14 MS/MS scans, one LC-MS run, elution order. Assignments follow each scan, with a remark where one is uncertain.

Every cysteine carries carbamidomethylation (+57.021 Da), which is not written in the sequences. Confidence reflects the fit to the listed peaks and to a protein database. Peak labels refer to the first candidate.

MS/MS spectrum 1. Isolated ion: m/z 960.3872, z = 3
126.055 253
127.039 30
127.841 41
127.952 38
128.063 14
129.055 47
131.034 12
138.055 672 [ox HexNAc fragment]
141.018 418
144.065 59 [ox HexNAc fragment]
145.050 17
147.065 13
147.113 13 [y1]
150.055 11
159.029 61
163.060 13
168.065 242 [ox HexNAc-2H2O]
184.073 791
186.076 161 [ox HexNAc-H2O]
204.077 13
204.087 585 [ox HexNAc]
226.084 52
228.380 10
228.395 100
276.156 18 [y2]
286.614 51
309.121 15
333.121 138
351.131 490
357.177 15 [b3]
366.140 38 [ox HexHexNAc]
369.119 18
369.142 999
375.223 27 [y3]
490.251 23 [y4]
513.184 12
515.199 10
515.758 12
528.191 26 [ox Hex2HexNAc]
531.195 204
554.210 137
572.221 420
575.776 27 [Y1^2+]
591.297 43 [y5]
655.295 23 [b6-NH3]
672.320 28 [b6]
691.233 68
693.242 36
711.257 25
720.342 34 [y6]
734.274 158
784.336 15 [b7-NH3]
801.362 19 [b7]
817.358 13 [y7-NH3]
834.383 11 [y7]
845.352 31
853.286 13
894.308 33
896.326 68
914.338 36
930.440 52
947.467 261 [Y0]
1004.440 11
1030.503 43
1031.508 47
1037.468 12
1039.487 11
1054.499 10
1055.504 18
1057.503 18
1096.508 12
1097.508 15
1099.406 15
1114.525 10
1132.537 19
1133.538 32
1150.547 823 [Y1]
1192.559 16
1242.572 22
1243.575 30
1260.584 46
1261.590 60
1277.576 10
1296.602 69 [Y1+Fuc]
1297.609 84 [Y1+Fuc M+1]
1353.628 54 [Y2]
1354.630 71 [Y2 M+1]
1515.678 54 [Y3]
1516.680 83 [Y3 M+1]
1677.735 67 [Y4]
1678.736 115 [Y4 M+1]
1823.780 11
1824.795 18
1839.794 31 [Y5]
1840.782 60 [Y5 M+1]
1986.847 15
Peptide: IN[+1930.6923]ETDVEK via the M+1 peak (90%)
Share of listed intensity explained: 41%
Bond coverage: 7 of 7

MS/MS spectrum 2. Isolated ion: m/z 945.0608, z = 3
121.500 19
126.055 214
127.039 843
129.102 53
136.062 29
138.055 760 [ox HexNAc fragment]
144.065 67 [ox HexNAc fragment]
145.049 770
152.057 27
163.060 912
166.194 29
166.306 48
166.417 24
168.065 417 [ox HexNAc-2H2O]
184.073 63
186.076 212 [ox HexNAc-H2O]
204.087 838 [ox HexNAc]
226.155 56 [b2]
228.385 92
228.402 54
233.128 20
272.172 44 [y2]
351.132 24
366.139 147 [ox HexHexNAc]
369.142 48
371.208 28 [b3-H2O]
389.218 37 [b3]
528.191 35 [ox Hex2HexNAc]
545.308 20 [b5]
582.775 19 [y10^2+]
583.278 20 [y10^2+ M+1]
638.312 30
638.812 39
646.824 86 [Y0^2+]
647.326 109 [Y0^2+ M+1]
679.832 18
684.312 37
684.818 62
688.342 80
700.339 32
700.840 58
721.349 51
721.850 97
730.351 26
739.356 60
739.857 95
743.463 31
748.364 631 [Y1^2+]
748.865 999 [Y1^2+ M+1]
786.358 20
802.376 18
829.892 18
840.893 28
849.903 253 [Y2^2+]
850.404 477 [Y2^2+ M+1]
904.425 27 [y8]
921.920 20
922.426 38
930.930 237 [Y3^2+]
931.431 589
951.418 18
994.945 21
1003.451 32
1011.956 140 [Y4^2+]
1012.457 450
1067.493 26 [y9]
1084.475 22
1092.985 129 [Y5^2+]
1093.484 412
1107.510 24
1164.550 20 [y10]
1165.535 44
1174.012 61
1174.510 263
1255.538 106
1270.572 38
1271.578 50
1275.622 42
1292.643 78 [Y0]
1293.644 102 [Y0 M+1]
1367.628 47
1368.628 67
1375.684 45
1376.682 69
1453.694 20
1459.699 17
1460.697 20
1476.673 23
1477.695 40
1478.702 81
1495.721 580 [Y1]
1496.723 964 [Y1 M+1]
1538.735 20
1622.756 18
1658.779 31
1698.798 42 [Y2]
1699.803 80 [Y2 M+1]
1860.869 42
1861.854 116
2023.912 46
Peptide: KPYGVN[+1540.5285]CTTPR (90%)
Precursor error: -0.8 ppm
Share of listed intensity explained: 52%
Bond coverage: 5 of 10

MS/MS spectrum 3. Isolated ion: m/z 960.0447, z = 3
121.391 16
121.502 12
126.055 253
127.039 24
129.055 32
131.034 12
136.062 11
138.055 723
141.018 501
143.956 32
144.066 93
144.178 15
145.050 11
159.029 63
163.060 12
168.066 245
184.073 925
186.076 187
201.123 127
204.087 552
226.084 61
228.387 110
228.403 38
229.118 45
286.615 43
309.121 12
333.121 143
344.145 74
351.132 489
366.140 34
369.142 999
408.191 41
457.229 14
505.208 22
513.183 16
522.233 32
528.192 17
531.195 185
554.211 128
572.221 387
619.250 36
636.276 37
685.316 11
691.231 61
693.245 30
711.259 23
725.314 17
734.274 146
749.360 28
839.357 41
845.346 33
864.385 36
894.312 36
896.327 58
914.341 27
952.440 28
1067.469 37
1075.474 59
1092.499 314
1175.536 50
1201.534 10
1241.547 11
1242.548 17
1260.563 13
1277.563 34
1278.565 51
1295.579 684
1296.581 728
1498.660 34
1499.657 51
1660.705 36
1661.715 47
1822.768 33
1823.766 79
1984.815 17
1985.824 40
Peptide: unassigned

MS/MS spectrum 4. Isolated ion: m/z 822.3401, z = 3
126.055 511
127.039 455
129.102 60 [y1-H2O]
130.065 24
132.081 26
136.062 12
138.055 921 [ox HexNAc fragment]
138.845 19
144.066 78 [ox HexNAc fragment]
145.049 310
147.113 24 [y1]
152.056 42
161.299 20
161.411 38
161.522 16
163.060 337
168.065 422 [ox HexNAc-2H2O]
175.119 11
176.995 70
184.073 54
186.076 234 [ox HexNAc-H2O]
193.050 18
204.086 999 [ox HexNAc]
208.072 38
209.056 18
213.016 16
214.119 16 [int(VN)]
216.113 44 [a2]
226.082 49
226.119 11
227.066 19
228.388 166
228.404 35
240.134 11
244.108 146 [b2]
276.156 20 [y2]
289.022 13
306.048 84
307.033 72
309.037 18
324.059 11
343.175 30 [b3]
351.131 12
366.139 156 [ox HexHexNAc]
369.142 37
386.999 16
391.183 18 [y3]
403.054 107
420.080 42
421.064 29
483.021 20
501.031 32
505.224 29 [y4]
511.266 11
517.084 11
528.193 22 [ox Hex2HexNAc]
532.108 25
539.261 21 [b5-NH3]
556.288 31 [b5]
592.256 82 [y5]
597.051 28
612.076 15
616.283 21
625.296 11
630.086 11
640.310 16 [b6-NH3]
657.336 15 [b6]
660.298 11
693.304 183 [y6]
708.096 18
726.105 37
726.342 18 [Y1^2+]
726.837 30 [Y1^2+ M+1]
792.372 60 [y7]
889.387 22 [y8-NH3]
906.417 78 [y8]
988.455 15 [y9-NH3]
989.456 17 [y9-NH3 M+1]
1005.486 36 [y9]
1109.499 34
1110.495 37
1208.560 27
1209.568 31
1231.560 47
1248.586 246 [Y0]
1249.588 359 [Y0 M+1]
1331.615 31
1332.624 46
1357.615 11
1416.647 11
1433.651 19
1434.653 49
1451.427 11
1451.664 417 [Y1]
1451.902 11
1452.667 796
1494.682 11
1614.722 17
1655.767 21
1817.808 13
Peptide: GWVN[+1216.4229]VTSNDEK (90%)
Precursor error: -1.1 ppm
Share of listed intensity explained: 53%
Bond coverage: 9 of 10

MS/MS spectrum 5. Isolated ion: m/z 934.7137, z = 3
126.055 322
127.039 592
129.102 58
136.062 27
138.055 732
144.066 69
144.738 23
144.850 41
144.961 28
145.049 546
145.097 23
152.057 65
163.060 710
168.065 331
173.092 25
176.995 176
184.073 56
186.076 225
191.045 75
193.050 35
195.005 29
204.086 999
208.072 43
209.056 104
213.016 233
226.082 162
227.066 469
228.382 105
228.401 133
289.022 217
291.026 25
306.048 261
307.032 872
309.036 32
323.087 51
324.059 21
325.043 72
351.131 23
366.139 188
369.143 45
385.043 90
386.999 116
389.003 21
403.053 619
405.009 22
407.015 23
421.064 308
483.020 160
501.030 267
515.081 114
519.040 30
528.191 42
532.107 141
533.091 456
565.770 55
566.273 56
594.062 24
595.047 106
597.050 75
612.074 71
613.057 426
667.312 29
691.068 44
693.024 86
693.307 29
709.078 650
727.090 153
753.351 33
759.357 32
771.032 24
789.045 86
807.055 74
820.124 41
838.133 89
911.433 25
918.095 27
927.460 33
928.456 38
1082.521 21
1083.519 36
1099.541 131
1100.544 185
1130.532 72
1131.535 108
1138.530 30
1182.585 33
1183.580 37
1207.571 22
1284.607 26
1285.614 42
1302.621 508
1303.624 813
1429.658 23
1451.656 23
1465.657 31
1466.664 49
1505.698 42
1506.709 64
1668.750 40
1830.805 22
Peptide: no reliable match

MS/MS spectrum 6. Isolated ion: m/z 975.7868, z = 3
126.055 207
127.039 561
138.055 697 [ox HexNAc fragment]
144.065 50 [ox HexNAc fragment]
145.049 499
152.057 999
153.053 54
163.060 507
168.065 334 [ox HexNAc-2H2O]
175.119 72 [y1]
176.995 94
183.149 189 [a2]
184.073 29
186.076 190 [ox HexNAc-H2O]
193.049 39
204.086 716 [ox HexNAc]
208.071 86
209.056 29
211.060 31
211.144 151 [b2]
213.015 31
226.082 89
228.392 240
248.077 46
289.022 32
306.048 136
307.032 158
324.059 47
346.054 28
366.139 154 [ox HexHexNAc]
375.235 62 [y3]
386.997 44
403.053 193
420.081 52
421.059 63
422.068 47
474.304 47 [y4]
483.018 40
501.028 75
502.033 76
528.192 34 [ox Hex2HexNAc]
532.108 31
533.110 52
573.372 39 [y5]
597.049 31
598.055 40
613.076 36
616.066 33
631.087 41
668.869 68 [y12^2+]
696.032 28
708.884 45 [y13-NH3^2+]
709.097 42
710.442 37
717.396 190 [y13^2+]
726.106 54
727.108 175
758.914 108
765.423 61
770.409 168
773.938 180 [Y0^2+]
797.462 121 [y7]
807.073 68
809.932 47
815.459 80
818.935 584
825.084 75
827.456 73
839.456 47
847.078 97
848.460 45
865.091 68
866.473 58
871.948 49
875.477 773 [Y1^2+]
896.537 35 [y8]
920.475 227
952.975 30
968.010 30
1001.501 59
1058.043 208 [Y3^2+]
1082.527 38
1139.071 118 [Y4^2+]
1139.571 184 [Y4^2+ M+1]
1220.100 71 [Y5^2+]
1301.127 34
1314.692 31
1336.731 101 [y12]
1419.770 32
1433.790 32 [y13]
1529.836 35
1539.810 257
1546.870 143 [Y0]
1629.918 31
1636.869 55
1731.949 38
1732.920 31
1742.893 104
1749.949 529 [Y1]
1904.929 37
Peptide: IPPQTN[+1378.4757]VSHVVTVR (90%)
Precursor error: +0.1 ppm
Share of listed intensity explained: 41%
Bond coverage: 8 of 13

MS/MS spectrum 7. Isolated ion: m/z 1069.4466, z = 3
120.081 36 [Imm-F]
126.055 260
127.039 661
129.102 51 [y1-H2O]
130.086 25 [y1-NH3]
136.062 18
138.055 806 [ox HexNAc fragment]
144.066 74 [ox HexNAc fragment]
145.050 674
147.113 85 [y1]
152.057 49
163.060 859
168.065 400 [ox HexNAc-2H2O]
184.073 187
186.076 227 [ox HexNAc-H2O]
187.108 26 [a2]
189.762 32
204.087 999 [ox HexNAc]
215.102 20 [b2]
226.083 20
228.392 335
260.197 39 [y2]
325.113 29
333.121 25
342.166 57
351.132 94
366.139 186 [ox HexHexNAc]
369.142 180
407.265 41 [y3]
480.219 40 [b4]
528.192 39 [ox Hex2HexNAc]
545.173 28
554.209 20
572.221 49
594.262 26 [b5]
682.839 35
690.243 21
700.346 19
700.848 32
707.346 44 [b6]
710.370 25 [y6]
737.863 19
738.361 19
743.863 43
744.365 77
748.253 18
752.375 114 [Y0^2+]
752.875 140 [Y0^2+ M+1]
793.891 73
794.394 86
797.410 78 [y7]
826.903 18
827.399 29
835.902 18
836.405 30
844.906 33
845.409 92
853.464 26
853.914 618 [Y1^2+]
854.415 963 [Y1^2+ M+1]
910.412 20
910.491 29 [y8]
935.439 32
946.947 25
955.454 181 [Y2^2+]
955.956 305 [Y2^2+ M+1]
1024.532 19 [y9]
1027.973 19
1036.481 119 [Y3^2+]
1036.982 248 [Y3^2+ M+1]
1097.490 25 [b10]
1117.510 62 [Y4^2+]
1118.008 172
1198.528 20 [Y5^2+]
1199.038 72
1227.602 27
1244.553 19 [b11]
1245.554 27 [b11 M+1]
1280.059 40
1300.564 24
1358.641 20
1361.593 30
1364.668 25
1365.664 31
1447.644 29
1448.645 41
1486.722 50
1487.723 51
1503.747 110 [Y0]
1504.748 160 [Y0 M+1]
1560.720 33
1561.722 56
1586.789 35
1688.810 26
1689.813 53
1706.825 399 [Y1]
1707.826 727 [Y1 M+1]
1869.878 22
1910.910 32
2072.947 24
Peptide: DVQHN[+1702.5813]ISSSEFIK (90%)
Precursor error: +0.0 ppm
Share of listed intensity explained: 59%
Bond coverage: 8 of 12

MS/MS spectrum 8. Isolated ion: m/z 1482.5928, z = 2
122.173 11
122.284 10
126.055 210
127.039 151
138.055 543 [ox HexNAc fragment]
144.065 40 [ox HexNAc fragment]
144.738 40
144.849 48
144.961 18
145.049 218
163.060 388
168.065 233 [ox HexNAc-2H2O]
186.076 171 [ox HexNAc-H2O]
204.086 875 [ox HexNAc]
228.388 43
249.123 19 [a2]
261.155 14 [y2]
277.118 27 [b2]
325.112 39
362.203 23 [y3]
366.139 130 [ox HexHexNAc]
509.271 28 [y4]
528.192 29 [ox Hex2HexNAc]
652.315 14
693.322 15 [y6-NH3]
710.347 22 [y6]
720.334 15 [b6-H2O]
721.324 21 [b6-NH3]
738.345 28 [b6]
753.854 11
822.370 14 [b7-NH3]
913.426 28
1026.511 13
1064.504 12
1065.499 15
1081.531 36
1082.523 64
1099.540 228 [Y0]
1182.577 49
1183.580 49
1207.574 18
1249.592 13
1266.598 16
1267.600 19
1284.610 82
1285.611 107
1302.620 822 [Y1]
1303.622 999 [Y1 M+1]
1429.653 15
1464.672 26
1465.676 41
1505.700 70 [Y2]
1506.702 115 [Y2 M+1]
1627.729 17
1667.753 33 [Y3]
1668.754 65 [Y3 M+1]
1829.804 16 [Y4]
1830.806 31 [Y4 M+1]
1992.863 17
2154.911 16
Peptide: EFISN[+1864.6342]FTNK (90%)
Precursor error: +0.8 ppm
Share of listed intensity explained: 71%
Bond coverage: 5 of 8

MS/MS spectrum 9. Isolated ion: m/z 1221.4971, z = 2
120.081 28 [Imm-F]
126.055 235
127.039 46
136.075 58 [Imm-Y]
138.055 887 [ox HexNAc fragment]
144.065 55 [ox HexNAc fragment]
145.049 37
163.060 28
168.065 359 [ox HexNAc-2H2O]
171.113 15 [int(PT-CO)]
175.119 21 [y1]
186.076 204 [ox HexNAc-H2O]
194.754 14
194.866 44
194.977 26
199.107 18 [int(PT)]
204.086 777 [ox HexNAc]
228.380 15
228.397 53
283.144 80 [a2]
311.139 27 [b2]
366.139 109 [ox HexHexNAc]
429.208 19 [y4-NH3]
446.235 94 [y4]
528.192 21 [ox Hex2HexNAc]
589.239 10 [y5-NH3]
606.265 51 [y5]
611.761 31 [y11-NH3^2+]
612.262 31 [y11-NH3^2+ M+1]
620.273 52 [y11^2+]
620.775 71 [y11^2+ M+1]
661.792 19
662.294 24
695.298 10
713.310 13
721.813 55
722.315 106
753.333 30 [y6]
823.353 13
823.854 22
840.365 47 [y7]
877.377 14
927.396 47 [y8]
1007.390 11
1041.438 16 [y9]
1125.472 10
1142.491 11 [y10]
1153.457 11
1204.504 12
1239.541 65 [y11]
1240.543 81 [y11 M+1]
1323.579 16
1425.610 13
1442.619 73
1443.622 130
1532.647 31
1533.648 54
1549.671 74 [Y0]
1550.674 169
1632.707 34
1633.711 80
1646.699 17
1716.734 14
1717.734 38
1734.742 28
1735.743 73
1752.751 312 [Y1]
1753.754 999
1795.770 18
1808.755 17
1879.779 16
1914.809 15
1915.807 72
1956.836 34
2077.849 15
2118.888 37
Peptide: YFPTN[+892.3172]SSFCPSSR (90%)
Precursor error: -1.8 ppm
Share of listed intensity explained: 57%
Bond coverage: 9 of 12

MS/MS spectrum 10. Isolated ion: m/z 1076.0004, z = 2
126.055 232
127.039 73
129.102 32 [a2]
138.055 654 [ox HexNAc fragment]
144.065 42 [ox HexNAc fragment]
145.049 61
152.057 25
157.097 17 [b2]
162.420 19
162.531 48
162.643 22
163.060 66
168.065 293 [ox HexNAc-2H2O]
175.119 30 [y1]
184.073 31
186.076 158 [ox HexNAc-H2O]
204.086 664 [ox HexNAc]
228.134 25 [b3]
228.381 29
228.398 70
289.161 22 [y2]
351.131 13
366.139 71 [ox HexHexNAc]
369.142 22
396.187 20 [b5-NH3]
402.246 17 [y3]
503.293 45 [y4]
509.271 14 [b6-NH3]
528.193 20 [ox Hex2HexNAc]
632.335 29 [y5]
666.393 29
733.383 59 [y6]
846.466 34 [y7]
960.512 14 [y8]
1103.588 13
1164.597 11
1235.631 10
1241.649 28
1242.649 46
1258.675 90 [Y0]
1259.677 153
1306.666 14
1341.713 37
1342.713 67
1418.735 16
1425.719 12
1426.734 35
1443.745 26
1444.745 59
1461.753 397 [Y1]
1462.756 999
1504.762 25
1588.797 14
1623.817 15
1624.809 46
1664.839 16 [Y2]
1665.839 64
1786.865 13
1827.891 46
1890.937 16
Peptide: GVAAN[+892.3172]LTETLNR (90%)
Precursor error: +0.6 ppm
Share of listed intensity explained: 52%
Bond coverage: 10 of 11

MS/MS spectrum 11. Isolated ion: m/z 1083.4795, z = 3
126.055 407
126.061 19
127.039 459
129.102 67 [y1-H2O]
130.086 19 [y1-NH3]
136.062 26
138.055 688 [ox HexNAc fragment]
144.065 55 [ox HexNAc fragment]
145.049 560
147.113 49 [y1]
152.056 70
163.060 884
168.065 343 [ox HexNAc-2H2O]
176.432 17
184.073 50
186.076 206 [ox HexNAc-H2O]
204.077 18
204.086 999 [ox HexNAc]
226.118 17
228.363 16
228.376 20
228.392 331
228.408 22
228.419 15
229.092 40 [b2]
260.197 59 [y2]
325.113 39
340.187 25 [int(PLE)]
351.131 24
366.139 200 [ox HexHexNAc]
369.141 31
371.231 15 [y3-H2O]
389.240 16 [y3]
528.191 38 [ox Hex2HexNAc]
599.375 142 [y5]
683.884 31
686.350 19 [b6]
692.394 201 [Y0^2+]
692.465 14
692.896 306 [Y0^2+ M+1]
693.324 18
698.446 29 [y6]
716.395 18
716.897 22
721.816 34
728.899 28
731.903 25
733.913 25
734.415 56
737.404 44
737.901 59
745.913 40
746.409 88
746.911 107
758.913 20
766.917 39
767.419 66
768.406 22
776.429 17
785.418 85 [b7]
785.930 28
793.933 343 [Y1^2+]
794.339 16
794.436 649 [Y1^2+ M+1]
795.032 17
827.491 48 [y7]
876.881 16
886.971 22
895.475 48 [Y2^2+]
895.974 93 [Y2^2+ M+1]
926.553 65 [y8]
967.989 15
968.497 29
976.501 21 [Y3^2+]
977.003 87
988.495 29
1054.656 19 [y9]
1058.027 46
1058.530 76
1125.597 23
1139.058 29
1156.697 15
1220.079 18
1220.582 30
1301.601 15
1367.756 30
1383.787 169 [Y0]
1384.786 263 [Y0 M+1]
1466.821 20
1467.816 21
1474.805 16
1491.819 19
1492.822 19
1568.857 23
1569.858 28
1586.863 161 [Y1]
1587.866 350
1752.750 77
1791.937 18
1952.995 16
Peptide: N[+1864.6342]NTKVEVPLELK (90%)
Precursor error: +1.7 ppm
Share of listed intensity explained: 53%
Bond coverage: 9 of 11

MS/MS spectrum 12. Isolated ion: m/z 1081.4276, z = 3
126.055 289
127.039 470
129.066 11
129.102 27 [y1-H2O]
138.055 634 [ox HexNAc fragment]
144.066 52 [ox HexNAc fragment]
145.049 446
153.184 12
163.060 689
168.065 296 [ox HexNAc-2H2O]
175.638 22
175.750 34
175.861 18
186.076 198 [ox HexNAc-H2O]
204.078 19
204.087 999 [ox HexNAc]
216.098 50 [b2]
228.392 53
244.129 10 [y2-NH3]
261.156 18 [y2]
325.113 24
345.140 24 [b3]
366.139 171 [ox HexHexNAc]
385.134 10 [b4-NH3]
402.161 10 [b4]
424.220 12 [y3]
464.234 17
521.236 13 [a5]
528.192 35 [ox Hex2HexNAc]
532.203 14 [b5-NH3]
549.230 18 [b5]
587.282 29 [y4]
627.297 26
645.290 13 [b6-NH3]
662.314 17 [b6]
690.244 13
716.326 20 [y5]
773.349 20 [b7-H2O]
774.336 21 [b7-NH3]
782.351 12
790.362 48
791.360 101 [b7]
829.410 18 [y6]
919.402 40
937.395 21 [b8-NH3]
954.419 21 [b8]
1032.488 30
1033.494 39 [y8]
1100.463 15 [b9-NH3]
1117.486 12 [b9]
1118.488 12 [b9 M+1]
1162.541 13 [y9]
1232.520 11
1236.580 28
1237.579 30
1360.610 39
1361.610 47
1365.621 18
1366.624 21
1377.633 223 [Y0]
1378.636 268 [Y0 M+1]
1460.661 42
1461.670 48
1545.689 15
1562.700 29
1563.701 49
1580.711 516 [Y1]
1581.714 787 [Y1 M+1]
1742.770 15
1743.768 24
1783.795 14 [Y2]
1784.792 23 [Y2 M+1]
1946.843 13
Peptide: TNEGFLEYYN[+1864.6342]K (90%)
Precursor error: +0.6 ppm
Share of listed intensity explained: 64%
Bond coverage: 8 of 10

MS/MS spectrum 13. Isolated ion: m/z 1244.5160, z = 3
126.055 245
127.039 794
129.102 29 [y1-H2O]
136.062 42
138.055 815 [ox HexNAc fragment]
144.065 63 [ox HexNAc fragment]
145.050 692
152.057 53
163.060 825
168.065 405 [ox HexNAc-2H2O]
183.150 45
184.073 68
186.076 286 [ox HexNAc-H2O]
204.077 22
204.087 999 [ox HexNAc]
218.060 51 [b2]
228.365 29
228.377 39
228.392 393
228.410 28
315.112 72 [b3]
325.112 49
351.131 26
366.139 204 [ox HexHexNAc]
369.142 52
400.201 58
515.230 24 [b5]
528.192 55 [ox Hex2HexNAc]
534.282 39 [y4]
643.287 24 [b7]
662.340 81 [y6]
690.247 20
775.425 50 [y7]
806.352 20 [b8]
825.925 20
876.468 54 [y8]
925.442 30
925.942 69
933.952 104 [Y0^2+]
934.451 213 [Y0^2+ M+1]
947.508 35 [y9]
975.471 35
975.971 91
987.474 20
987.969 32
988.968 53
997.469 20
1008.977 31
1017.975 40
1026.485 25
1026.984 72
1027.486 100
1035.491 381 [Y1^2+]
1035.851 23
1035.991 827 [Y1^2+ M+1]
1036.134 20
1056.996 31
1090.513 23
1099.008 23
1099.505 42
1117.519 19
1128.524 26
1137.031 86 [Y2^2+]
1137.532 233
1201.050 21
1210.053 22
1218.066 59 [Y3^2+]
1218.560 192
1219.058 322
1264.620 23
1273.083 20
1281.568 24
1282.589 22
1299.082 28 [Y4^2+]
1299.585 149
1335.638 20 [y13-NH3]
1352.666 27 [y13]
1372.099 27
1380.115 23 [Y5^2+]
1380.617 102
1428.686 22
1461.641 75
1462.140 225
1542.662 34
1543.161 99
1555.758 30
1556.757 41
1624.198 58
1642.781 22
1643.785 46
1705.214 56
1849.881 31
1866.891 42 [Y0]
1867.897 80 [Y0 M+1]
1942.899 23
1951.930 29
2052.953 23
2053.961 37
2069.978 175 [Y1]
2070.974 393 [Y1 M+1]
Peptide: CGPLSGAYN[+1864.6342]ATLGAACRK (90%)
Precursor error: +1.2 ppm
Share of listed intensity explained: 48%
Bond coverage: 10 of 17

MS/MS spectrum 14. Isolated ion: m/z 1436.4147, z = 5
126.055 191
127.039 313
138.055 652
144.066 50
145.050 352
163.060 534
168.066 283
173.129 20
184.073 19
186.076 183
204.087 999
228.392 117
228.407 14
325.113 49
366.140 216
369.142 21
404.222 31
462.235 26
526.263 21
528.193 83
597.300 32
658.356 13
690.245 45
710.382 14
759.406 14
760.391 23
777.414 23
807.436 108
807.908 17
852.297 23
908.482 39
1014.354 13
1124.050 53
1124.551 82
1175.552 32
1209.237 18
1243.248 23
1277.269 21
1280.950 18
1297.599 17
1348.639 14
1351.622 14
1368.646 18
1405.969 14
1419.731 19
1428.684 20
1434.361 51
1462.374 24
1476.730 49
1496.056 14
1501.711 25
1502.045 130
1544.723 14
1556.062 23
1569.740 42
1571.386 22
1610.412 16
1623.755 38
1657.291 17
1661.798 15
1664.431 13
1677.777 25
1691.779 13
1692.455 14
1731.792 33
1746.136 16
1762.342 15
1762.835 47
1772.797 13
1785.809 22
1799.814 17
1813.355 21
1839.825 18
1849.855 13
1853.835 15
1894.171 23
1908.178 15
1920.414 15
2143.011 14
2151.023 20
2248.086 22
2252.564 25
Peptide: not identified

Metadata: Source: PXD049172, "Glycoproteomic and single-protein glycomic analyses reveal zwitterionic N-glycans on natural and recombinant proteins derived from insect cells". The study covers Spodoptera frugiperda and Trichoplusia ni. The sample: strain: Sf9; material: whole cell lysate; medium: IPL-41 medium without additives; time: 4 days; extract: tryptic glycopeptides, IP-HILIC enriched; fraction: IP-HILIC fraction 37. The digestion used trypsin. Instrument: Orbitrap Exploris 480.